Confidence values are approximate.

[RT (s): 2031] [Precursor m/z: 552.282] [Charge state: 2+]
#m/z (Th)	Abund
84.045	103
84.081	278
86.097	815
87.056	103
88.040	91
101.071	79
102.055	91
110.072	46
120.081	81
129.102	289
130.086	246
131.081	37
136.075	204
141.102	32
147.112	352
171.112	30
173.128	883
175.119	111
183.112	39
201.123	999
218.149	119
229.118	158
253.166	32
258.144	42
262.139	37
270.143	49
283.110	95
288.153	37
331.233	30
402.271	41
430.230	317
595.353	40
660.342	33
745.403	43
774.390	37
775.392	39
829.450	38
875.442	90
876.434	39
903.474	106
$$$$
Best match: DLTNEEALAK
Probability correct: 0.99
Next best: -
Modified residues: none; Matched intensity: 61%; Protein match: NAD-dependent epimerase/dehydratase domain-containing protein (PANT1444_LOCUS17555, A0A7S0NBW1); Protein positions: 53-62; Order not fixed by the main ion series: D1-L2, N4-E6
Interpreted peaks:
m/z 84.045: immonium E-H2O
m/z 84.081: immonium K-NH3
m/z 86.097: immonium L/I
m/z 87.056: immonium N
m/z 88.040: a1
m/z 102.055: immonium E
m/z 129.102: y1-H2O
m/z 130.086: y1-NH3
m/z 147.112: y1
m/z 201.123: a2
m/z 218.149: y2
m/z 229.118: b2
m/z 331.233: y3
m/z 402.271: y4
m/z 774.390: y7
m/z 875.442: y8

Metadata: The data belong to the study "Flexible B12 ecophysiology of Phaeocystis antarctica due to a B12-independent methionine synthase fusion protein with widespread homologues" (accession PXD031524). The sample under study is from Phaeocystis antarctica. Cleaved with trypsin. Which instrument? Q Exactive.